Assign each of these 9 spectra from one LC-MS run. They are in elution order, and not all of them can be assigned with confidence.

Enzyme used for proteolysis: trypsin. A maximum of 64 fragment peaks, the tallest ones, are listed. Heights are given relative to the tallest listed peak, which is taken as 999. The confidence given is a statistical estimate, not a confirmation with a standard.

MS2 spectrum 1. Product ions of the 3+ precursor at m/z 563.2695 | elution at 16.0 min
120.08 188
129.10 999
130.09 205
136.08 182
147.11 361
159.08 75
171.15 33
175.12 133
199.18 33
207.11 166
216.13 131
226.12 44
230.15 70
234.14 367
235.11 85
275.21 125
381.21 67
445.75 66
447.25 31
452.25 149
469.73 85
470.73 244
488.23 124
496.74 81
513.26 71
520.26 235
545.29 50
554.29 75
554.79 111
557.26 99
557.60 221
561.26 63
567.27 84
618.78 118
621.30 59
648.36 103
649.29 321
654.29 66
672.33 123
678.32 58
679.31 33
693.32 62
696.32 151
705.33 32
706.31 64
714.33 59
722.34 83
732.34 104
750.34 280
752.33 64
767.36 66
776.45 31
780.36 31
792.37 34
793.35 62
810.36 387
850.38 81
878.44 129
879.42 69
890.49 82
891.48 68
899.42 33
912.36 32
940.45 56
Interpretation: none found

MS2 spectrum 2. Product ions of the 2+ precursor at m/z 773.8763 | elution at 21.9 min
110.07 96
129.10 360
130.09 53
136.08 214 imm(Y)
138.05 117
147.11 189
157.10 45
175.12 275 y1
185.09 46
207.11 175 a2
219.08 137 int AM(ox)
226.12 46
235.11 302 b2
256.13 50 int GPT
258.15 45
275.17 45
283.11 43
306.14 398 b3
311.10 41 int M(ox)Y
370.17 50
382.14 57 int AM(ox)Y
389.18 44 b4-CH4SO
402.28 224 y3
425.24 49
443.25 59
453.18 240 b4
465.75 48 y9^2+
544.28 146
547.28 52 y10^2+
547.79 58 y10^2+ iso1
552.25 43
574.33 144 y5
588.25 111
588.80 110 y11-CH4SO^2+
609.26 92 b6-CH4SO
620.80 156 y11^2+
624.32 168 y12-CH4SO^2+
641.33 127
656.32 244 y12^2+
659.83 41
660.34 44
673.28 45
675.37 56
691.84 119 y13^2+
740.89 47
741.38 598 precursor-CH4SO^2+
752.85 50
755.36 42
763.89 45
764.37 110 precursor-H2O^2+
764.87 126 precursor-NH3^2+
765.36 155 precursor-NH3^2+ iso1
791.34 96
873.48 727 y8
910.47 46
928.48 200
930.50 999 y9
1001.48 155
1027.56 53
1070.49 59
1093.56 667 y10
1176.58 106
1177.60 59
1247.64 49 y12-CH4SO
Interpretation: YAAM(ox)YGPTTGDKVR at M+1 (confidence 0.99)
Chemical formula: C67H104N18O22S
Bonds covered: 9 of 13

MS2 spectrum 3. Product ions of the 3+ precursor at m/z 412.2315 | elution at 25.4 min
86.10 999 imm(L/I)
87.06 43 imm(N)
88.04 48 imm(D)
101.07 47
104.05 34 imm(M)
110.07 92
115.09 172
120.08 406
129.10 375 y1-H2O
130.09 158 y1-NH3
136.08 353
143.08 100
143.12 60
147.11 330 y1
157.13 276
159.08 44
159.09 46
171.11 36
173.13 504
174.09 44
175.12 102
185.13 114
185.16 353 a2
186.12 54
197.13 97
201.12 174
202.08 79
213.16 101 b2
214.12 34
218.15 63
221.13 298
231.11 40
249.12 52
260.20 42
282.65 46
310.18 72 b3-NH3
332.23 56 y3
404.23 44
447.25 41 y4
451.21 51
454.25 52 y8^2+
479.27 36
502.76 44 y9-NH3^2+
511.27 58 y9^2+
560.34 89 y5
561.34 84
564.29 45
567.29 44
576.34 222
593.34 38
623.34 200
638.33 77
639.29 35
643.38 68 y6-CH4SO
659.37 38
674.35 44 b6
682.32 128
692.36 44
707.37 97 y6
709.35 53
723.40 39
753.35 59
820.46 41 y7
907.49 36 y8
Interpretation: LVNSIM(ox)LDGKK at M+1 (confidence 0.90)
Chemical formula: C53H96N14O17S
Bonds covered: 8 of 10

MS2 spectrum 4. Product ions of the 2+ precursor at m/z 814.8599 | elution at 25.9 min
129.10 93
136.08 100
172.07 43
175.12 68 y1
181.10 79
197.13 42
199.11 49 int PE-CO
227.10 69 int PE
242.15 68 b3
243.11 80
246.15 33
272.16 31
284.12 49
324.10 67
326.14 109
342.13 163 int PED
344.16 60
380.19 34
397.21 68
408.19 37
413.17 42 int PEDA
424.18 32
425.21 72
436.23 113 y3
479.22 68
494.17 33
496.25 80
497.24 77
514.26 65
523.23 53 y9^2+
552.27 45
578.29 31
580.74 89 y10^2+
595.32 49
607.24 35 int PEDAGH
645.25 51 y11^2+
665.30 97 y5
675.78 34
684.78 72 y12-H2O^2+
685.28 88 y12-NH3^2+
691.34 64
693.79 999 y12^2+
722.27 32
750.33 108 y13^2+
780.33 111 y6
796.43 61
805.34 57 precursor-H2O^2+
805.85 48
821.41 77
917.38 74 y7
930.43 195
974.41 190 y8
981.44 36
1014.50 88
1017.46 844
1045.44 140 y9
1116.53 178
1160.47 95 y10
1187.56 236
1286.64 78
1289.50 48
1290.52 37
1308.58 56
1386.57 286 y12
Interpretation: GALPEDAGHDNDNFR at M+1 (confidence 0.99)
Chemical formula: C67H98N22O26
Bonds covered: 11 of 14

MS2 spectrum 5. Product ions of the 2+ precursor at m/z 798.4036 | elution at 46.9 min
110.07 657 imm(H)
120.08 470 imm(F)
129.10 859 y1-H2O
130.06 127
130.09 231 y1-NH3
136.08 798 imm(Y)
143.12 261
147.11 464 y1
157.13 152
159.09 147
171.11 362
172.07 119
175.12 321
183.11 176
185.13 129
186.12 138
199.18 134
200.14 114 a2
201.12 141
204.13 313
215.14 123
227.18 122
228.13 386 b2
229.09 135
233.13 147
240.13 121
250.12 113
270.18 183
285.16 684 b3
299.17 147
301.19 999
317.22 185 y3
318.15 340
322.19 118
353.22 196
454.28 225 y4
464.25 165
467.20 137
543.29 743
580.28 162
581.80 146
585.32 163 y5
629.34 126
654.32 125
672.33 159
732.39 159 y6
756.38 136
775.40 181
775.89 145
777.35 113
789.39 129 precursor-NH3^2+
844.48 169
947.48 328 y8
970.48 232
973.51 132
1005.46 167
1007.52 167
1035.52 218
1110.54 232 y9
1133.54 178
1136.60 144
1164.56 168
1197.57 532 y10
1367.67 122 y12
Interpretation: LNGLSYSQFMHGLK at M+1 (confidence 0.98)
Chemical formula: C72H111N19O20S
Bonds covered: 10 of 13

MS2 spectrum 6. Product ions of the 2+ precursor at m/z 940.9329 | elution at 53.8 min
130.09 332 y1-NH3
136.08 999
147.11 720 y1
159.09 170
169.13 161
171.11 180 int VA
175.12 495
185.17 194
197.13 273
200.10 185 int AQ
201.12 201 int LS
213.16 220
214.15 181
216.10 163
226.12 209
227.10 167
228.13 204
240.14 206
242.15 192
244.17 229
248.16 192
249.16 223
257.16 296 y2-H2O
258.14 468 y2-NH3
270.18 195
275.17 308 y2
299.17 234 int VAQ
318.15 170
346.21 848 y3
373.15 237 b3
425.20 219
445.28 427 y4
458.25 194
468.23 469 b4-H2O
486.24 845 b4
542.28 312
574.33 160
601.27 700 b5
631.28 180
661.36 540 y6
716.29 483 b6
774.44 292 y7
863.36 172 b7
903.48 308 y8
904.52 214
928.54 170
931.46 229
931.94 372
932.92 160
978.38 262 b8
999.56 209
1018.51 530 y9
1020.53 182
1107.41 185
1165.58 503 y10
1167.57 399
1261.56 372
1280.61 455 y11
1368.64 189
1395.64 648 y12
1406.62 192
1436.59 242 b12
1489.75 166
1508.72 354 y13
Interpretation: C(pyrocam)TKLDDFDELSEVAQK (confidence 0.70)

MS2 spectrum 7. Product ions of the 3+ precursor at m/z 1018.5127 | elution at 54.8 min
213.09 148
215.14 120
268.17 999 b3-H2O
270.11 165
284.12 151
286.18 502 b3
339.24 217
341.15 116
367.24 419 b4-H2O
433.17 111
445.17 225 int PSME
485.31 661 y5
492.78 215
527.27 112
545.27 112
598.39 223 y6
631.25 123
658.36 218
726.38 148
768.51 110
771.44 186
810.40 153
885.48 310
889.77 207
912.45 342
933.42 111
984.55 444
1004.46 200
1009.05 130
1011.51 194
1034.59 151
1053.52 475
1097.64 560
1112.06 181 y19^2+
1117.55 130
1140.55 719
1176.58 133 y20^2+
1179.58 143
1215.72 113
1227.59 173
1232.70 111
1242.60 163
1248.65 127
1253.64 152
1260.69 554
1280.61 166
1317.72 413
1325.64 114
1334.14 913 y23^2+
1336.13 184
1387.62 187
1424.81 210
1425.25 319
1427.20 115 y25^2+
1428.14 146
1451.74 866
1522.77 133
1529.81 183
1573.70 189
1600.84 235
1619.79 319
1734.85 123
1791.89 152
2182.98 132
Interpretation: VVSVPSMEWFEEQDAEYKEAVLPAAVK at M+2 (confidence 0.90)
Chemical formula: C139H211N31O44S
Bonds covered: 7 of 26

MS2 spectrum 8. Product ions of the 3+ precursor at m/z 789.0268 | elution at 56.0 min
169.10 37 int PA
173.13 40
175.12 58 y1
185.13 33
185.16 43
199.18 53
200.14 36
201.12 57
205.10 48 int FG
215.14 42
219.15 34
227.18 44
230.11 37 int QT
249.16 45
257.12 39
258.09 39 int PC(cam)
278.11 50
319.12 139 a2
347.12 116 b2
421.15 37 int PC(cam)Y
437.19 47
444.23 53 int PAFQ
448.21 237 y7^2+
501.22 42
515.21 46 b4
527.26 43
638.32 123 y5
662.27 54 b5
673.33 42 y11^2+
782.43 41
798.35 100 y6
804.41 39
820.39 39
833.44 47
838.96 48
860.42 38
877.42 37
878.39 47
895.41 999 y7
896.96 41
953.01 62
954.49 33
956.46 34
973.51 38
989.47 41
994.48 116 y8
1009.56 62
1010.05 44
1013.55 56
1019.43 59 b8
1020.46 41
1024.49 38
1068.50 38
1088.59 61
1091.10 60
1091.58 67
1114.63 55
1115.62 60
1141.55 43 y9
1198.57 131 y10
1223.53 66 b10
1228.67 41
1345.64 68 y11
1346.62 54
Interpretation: C(cam)WPAFQTQFGFVPC(cam)YVNSR at M+1 (confidence 0.98)
Chemical formula: C109H150N28O28S2
Bonds covered: 11 of 18

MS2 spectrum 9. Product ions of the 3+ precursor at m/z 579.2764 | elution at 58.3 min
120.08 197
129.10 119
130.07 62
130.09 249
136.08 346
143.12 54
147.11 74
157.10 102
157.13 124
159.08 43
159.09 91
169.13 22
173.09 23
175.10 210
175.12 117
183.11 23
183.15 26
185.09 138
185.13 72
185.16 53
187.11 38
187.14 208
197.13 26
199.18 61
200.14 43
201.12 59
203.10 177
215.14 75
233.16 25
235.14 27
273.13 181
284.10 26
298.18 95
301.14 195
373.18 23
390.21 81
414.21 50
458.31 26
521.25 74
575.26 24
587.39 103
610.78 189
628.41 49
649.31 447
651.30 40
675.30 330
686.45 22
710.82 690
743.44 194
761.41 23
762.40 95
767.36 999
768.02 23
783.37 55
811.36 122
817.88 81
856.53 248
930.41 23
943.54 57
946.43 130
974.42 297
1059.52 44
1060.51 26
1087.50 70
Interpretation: none found